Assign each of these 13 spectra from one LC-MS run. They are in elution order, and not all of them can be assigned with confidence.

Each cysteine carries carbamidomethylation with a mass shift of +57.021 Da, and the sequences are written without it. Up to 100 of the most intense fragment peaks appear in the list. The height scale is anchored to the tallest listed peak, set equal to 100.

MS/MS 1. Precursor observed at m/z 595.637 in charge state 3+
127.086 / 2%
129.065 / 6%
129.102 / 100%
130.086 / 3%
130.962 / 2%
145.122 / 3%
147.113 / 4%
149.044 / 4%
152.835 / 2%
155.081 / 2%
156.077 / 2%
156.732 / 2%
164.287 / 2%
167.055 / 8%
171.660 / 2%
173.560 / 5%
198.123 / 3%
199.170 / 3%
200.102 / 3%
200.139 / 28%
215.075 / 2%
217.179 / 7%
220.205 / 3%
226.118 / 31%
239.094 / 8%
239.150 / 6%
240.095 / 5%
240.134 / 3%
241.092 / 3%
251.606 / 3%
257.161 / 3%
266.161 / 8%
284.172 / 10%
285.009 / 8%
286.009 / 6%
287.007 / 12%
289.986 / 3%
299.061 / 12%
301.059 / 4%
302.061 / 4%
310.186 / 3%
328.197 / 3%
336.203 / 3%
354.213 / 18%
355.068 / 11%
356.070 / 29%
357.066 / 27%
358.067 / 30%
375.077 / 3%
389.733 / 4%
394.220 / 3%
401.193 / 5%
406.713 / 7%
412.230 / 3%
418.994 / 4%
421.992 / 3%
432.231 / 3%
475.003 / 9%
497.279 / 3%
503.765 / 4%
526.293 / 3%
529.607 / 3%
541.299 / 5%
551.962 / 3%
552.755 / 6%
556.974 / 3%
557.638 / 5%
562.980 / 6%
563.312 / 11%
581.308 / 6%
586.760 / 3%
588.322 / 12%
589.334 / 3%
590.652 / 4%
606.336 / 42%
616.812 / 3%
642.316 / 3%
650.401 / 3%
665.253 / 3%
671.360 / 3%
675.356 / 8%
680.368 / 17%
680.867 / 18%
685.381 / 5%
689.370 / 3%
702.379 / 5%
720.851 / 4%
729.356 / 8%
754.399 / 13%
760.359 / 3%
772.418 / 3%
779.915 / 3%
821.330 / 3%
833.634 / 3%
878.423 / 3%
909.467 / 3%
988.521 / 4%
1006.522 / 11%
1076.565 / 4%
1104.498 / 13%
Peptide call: GAAKPQKPPHS[Phospho]PPQHK [very high, 98%]
Mods: phosphorylation on S11
Calculated mass: 1783.8883 Da
Backbone bonds with an ion: 9 of 15
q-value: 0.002
Peak annotations:
* 129.065 = b2
* 129.102 = y1-H2O
* 130.086 = y1-NH3
* 147.113 = y1
* 200.102 = b3
* 266.161 = y2-H2O
* 284.172 = y2
* 310.186 = b4-H2O
* 328.197 = b4
* 354.213 = int(KPQ)
* 389.733 = b8 2+
* 394.220 = y3-H2O
* 406.713 = y7-H3PO4 2+
* 412.230 = y3
* 503.765 = y9-H3PO4 2+
* 541.299 = b11-H3PO4 2+
* 552.755 = y9 2+
* 562.980 = precursor-H3PO4 3+
* 563.312 = precursor-H3PO4 3+ iso1
* 606.336 = y5
* 675.356 = y6-H3PO4
* 680.368 = y12-H3PO4 2+
* 680.867 = y12-H3PO4 2+ iso1
* 685.381 = int(PQKPPH)
* 702.379 = b14-H3PO4 2+
* 729.356 = y12 2+
* 909.467 = y8-H3PO4
* 1006.522 = y9-H3PO4
* 1104.498 = y9

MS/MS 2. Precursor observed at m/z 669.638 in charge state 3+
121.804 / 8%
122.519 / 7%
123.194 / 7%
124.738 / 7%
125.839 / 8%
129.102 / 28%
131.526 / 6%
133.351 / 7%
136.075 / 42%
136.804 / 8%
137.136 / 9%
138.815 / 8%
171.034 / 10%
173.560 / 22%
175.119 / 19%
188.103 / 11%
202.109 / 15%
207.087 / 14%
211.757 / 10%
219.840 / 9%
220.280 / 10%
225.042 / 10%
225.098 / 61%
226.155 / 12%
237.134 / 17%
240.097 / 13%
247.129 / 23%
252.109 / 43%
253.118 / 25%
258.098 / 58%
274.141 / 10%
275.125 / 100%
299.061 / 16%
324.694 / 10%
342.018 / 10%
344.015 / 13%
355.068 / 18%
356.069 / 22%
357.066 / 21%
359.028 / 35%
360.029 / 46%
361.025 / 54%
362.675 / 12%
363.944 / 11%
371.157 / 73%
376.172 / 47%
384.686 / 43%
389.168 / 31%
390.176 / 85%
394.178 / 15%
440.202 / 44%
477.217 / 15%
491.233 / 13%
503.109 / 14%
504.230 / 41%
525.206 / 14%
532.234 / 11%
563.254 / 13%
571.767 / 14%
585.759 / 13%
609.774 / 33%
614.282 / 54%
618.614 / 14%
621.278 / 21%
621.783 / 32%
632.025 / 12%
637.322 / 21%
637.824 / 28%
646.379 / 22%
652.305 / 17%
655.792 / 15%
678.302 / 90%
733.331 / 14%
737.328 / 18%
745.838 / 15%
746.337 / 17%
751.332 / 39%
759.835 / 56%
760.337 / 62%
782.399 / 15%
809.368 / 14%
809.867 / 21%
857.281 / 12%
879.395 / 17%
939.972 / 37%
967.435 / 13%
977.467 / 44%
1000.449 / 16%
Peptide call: HHNPQHQQYANYVHSF [very high, 99%]
Mods: none
Calculated mass: 2005.8932 Da
Backbone bonds with an ion: 12 of 15
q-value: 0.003
Peak annotations:
* 136.075 = immonium Y
* 207.087 = int(HS-H2O)
* 225.098 = int(HS)
* 237.134 = int(VH)
* 247.129 = a2
* 252.109 = int(HN)
* 253.118 = y2
* 275.125 = b2
* 371.157 = b3-H2O
* 376.172 = b6 2+
* 389.168 = b3
* 390.176 = y3
* 440.202 = b7 2+
* 477.217 = int(HNPQ)
* 491.233 = int(PQHQ)
* 504.230 = b8 2+
* 585.759 = b9 2+
* 614.282 = b5
* 621.278 = b10 2+
* 652.305 = y5
* 678.302 = b11 2+
* 733.331 = b6-H2O
* 751.332 = b6
* 759.835 = b12 2+
* 760.337 = b12 2+ iso1
* 809.368 = b13 2+
* 809.867 = y13 2+
* 879.395 = b7
* 1000.449 = y8

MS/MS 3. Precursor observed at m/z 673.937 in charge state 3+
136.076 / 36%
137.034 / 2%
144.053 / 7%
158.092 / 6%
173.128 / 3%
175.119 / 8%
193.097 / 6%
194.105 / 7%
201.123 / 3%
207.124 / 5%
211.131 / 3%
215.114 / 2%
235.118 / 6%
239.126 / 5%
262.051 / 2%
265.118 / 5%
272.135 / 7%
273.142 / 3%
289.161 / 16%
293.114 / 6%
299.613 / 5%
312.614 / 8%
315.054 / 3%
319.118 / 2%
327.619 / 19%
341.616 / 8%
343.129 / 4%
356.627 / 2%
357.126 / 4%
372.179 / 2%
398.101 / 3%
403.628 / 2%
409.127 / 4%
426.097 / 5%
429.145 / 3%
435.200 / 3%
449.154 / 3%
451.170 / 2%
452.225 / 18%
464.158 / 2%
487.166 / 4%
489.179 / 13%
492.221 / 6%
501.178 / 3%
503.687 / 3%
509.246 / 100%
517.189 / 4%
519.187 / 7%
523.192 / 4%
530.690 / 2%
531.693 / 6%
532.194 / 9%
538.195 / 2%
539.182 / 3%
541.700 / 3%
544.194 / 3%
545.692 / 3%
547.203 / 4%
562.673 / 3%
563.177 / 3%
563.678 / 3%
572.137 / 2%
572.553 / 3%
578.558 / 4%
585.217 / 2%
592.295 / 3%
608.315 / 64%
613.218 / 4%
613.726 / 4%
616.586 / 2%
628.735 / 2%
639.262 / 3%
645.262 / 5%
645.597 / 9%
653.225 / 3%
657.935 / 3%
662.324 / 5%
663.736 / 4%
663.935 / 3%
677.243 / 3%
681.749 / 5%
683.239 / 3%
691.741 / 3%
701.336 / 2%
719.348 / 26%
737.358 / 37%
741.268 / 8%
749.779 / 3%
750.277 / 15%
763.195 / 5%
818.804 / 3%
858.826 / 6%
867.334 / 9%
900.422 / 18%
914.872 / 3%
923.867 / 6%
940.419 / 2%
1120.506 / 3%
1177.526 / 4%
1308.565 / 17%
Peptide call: unassigned

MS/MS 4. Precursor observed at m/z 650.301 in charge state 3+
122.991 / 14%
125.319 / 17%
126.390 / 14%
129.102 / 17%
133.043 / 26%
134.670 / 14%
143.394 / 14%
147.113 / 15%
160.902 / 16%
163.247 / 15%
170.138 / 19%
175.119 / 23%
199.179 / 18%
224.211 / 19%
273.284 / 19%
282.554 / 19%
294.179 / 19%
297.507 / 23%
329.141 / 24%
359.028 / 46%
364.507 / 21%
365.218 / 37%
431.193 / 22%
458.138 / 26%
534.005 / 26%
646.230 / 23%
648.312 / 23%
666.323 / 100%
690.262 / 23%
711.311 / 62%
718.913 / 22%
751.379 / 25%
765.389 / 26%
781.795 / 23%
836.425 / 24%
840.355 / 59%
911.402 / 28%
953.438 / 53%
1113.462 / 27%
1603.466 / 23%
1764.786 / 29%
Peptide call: unknown

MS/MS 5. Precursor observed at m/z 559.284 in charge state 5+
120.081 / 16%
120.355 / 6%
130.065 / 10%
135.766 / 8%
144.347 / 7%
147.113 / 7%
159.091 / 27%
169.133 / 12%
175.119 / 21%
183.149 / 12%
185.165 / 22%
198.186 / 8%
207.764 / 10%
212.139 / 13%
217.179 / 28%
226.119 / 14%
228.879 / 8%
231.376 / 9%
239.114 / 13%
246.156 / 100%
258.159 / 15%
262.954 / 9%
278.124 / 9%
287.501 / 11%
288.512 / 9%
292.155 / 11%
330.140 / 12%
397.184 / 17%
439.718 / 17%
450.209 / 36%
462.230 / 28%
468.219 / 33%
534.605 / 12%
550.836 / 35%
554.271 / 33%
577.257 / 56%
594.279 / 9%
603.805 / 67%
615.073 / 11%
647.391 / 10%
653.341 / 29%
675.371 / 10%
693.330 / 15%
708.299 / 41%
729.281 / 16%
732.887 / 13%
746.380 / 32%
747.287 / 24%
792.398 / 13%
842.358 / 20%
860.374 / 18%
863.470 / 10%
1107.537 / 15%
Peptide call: ASHTAPQVLFSHKEPPLELMDTDAR selected as M+2 [high, 90%]
Mods: none
Calculated mass: 2789.3807 Da
Backbone bonds with an ion: 9 of 24
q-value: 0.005
Peak annotations:
* 120.081 = immonium F
* 175.119 = y1
* 246.156 = y2
* 278.124 = b3-H2O
* 397.184 = b4
* 450.209 = b5-H2O
* 462.230 = y4
* 468.219 = b5
* 577.257 = y5
* 693.330 = b7
* 708.299 = y6
* 792.398 = b8

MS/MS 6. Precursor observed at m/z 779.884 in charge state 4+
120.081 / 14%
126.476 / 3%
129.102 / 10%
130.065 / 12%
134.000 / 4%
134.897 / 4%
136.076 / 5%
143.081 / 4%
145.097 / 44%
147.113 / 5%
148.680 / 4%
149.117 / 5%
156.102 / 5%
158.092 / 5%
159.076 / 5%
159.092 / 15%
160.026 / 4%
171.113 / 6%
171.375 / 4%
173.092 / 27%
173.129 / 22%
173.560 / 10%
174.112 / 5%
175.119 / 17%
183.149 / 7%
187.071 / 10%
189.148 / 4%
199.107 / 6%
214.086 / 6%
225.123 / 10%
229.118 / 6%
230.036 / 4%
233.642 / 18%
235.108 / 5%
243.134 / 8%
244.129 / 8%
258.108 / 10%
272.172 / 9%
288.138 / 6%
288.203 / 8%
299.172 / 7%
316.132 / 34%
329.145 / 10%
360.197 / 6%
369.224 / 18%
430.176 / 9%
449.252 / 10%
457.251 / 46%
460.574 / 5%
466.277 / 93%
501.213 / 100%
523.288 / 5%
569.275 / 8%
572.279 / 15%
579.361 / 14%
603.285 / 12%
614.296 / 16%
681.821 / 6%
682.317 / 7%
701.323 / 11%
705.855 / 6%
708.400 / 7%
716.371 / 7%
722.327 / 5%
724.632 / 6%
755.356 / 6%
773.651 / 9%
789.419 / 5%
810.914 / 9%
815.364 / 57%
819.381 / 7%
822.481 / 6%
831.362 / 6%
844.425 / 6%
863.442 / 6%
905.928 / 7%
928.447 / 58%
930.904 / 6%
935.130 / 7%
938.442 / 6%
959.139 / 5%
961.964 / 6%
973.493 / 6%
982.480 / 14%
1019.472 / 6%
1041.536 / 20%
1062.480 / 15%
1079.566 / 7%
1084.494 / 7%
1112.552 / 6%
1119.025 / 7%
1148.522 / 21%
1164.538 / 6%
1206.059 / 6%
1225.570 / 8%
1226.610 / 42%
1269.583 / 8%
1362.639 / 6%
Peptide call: not identified

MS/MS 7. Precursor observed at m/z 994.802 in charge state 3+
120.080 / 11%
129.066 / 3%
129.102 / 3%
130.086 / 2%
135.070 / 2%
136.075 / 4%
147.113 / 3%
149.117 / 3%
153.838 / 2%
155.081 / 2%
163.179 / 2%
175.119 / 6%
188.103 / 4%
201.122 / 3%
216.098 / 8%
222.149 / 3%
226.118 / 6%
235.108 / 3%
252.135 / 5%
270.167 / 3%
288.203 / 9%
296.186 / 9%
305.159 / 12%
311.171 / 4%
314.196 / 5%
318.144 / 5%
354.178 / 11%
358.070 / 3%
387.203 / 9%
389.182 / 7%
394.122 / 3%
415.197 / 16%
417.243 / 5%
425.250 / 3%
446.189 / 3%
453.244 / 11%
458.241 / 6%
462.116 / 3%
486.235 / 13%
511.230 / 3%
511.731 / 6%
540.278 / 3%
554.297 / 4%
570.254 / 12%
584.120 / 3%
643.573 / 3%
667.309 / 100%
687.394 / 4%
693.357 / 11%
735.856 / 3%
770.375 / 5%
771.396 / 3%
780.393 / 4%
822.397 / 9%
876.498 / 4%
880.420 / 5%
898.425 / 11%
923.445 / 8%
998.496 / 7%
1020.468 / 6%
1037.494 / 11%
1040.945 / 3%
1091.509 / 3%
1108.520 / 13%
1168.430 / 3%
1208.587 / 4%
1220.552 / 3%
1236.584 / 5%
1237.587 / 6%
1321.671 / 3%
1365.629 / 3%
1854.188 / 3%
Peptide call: NKNTLKFDNDYDFEQANTEFEELR selected as M+2 [high, 85%]
Mods: none
Calculated mass: 2979.3523 Da
Backbone bonds with an ion: 11 of 23
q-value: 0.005
Peak annotations:
* 120.080 = immonium F
* 136.075 = immonium Y
* 175.119 = y1
* 226.118 = b2-NH3
* 288.203 = y2
* 394.122 = int(DYD)
* 417.243 = y3
* 458.241 = b4
* 554.297 = b5-NH3
* 693.357 = y5
* 822.397 = y6
* 923.445 = y7
* 1020.468 = y8-NH3
* 1037.494 = y8
* 1091.509 = y9-NH3
* 1108.520 = y9
* 1236.584 = y10
* 1237.587 = y10 iso1
* 1365.629 = y11

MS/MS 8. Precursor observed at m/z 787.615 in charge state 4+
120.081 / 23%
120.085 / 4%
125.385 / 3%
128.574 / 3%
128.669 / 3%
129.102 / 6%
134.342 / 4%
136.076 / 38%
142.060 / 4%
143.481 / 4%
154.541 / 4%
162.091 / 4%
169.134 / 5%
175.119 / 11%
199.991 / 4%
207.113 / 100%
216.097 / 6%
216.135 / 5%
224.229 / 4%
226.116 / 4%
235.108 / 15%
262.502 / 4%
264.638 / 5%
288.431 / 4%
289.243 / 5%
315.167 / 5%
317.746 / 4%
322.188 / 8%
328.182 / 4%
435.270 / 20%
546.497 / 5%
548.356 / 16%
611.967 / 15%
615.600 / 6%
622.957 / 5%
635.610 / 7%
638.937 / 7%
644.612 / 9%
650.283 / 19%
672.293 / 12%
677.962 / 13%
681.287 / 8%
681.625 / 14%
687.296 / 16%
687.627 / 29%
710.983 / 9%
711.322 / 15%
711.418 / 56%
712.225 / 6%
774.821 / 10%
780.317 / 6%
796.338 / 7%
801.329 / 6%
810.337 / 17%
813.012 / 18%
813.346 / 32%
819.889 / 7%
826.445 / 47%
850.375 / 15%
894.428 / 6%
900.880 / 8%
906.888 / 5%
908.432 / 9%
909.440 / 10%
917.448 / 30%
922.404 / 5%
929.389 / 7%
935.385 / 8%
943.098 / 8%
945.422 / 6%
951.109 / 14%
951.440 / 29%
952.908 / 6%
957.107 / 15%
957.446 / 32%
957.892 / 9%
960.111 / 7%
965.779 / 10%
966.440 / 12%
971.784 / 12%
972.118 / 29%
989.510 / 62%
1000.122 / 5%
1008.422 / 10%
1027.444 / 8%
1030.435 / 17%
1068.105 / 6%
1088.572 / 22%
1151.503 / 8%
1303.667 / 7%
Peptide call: not identified

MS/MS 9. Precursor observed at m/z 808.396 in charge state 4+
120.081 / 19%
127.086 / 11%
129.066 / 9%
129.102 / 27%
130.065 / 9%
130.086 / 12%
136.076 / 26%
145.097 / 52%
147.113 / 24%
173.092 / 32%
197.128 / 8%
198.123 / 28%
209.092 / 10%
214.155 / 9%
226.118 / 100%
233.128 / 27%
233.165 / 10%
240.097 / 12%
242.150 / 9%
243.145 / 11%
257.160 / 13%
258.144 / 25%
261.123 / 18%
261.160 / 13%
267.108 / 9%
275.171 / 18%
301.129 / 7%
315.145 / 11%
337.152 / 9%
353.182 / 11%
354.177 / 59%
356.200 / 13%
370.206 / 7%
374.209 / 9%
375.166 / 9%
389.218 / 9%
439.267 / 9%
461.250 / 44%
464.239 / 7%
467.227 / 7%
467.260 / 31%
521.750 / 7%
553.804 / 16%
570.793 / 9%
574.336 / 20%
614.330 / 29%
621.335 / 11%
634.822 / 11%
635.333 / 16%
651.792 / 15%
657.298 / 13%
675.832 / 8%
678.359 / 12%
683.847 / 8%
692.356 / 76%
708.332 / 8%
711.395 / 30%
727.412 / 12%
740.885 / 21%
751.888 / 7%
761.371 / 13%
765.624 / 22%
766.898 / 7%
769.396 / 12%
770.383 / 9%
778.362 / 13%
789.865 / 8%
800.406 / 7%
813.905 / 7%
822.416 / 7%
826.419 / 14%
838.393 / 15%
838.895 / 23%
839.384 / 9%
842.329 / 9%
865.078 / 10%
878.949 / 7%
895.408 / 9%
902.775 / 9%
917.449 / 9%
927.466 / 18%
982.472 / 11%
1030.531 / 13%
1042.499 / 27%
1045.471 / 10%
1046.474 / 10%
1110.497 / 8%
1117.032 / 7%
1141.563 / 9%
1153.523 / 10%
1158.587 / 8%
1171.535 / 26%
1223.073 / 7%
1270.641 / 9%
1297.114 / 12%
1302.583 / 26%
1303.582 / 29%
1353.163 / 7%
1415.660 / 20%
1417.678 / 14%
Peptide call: ATPQQLFVLE[Methyl]HYNPYLMEDTDHLWQK [high, 85%]
Mods: methylation on E10
Calculated mass: 3229.5543 Da
Backbone bonds with an ion: 18 of 25
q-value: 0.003
Peak annotations:
* 120.081 = immonium F
* 129.102 = y1-H2O
* 130.086 = y1-NH3
* 136.076 = immonium Y
* 145.097 = a2
* 147.113 = y1
* 173.092 = b2
* 242.150 = a3
* 257.160 = y2-H2O
* 258.144 = y2-NH3
* 275.171 = y2
* 354.177 = int(PQQ)
* 356.200 = y5 2+
* 370.206 = int(QQL)
* 374.209 = int(PYL)
* 375.166 = int(YNP)
* 389.218 = int(QLF)
* 461.250 = y3
* 464.239 = y7 2+
* 467.227 = int(TDHL)
* 467.260 = int(PQQL)
* 521.750 = y8 2+
* 574.336 = y4
* 614.330 = int(PQQLF)
* 621.335 = b6-H2O
* 651.792 = y10 2+
* 708.332 = y11 2+
* 711.395 = y5
* 769.396 = b7-NH3
* 789.865 = y12 2+
* 826.419 = y6
* 838.393 = y13 2+
* 838.895 = y13 2+ iso1
* 895.408 = y14 2+
* 927.466 = y7
* 1042.499 = y8
* 1045.471 = y16 2+
* 1153.523 = y9-H2O
* 1171.535 = y9
* 1223.073 = y19 2+
* 1302.583 = y10
* 1303.582 = y10 iso1
* 1353.163 = y21 2+
* 1415.660 = y11

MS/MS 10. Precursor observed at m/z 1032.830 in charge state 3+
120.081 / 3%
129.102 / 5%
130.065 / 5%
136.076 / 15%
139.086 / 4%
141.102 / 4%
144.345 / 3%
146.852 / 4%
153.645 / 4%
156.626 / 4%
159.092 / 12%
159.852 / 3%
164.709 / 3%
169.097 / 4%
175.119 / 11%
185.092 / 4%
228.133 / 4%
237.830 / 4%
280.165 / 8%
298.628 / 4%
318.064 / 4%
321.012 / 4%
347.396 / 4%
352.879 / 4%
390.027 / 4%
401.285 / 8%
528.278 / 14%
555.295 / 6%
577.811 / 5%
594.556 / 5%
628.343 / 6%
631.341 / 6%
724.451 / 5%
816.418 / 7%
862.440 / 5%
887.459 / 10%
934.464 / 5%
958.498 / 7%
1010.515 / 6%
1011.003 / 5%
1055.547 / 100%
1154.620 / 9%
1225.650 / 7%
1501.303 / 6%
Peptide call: INDKYEVCDSYPSIWAVPAAANDDLLR selected as M+1 [high, 90%]
Mods: only the fixed ones
Calculated mass: 3094.4706 Da
Backbone bonds with an ion: 11 of 26
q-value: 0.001
Peak annotations:
* 136.076 = immonium Y
* 141.102 = int(PA-CO)
* 159.092 = immonium W
* 169.097 = int(PA)
* 175.119 = y1
* 185.092 = int(PS)
* 228.133 = b2
* 401.285 = y3
* 528.278 = y10 2+
* 555.295 = int(PSIWA)
* 577.811 = y11 2+
* 631.341 = y5
* 816.418 = y7
* 862.440 = b7
* 887.459 = y8
* 958.498 = y9
* 1055.547 = y10
* 1154.620 = y11
* 1225.650 = y12

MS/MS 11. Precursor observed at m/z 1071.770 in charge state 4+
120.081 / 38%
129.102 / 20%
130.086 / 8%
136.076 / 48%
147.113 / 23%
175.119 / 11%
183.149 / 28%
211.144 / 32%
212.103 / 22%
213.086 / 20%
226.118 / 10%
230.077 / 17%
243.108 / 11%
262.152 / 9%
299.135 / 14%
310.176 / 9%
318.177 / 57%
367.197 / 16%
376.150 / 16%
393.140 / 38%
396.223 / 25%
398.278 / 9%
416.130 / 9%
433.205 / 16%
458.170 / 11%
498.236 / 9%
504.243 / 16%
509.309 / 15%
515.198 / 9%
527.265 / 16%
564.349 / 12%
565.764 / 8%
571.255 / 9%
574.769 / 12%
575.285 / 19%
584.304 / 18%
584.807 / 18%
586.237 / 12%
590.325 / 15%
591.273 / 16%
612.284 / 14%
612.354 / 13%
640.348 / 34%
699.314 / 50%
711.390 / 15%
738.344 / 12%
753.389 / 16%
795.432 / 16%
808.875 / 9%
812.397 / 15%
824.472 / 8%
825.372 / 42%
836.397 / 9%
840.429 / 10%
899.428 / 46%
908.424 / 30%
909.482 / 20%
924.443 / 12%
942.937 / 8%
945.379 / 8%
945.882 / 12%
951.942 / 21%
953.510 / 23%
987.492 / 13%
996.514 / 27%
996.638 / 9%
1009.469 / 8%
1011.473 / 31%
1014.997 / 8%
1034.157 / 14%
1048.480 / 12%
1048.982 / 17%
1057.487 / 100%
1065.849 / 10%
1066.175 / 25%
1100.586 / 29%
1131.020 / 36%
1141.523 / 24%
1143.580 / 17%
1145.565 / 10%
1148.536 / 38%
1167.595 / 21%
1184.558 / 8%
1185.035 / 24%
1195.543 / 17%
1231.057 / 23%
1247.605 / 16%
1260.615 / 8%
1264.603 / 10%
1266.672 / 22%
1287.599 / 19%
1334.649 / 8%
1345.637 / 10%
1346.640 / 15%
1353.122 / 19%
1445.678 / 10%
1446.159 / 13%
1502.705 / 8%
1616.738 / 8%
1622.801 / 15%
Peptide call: SKHEITVSGVEVPNPIQNFEEANFPDYVNQSISNMGYK selected as M+2 [moderate, 80%]
Peak annotations:
* 120.081 = immonium F
* 129.102 = y1-H2O
* 130.086 = y1-NH3
* 136.076 = immonium Y
* 147.113 = y1
* 310.176 = y2
* 367.197 = y3
* 376.150 = int(PDY)
* 498.236 = y4
* 584.304 = b11 2+
* 584.807 = b11 2+ iso1
* 612.284 = y5
* 699.314 = y6
* 795.432 = b7
* 812.397 = y7
* 899.428 = y8
* 1009.469 = y9-H2O
* 1141.523 = y10
* 1167.595 = b11
* 1260.615 = b23 2+
* 1266.672 = b12

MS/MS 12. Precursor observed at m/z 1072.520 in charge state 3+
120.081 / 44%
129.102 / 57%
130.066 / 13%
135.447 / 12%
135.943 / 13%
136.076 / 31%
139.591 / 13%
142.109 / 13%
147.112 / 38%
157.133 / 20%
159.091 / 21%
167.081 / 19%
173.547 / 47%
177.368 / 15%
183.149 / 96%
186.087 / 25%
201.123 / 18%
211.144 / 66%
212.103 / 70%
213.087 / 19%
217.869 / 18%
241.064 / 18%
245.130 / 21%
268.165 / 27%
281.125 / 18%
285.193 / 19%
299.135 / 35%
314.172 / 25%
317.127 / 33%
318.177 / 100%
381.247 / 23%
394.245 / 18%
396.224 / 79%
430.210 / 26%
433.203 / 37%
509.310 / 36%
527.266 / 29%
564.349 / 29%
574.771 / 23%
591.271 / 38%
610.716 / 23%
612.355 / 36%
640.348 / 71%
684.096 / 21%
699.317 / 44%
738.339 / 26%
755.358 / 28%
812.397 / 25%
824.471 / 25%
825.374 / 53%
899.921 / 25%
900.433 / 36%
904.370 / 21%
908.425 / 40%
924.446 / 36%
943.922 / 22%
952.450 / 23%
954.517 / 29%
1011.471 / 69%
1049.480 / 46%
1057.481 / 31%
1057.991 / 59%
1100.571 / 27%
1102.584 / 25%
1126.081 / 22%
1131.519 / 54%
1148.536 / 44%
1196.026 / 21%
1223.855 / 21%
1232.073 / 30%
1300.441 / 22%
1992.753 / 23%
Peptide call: LPLGQMLAEFPNSPNGGGWVHSVSFSADGNK selected as M+2 [moderate, 80%] or LPLGQMLAEFPN[Deamidated]SPNGGGWVHSVSFSADGNK selected as M+1 [very low, 15%]
A deamidated peptide is hard to tell from a heavier isotope of the unmodified one.
Peak annotations for the first candidate:
* 120.081 = immonium F
* 129.102 = y1-H2O
* 147.112 = y1
* 159.091 = immonium W
* 183.149 = a2
* 186.087 = int(GQ)
* 211.144 = b2
* 212.103 = int(PN)
* 245.130 = int(ML)
* 268.165 = int(PLG)
* 281.125 = int(PNS-H2O)
* 299.135 = int(PNS)
* 314.172 = int(LAE)
* 317.127 = int(GQM)
* 318.177 = y3
* 381.247 = b4
* 396.224 = int(PLGQ)
* 430.210 = int(LGQM)
* 433.203 = y4
* 509.310 = b5
* 527.266 = int(PLGQM)
* 574.771 = y11 2+
* 591.271 = y6
* 612.355 = a6
* 640.348 = b6
* 738.339 = y7
* 824.471 = b8
* 825.374 = y8
* 899.921 = y18-NH3 2+
* 908.425 = y18 2+
* 924.446 = y9
* 1011.471 = y10
* 1057.481 = y21 2+
* 1057.991 = y21 2+ iso1
* 1100.571 = b10
* 1131.519 = y11-NH3
* 1148.536 = y11

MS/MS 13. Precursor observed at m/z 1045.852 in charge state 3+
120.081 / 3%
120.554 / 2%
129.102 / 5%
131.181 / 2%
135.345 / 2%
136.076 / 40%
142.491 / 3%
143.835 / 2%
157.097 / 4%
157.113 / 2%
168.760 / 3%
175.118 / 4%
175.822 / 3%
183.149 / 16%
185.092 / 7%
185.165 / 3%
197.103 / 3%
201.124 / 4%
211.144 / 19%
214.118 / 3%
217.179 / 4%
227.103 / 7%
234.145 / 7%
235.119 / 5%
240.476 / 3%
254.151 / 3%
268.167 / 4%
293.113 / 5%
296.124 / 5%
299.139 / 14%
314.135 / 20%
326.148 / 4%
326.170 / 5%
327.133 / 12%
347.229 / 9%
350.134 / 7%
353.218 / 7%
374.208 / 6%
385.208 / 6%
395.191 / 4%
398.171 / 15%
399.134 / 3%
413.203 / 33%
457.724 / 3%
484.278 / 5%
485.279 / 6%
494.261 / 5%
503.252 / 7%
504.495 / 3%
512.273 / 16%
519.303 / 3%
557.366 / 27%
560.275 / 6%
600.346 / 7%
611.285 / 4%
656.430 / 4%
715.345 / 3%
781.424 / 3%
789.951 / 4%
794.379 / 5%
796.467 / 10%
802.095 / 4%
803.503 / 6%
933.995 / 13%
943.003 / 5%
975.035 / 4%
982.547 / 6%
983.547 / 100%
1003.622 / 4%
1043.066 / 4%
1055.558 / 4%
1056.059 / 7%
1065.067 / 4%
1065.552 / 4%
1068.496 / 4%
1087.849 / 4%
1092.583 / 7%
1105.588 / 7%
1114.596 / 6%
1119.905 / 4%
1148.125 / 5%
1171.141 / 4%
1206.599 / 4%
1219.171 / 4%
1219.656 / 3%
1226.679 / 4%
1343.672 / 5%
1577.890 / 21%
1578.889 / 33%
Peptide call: YYAVNIPLRDGMDDESYESIFVPIISK selected as M+1 [high, 90%]
Mods: none
Calculated mass: 3133.5318 Da
Backbone bonds with an ion: 9 of 26
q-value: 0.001
Peak annotations:
* 120.081 = immonium F
* 129.102 = y1-H2O
* 136.076 = immonium Y
* 234.145 = y2
* 299.139 = a2
* 327.133 = b2
* 347.229 = y3
* 398.171 = b3
* 557.366 = y5
* 611.285 = b5
* 656.430 = y6
* 803.503 = y7
* 1003.622 = y9

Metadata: Enzyme: trypsin. Which instrument? Orbitrap Fusion.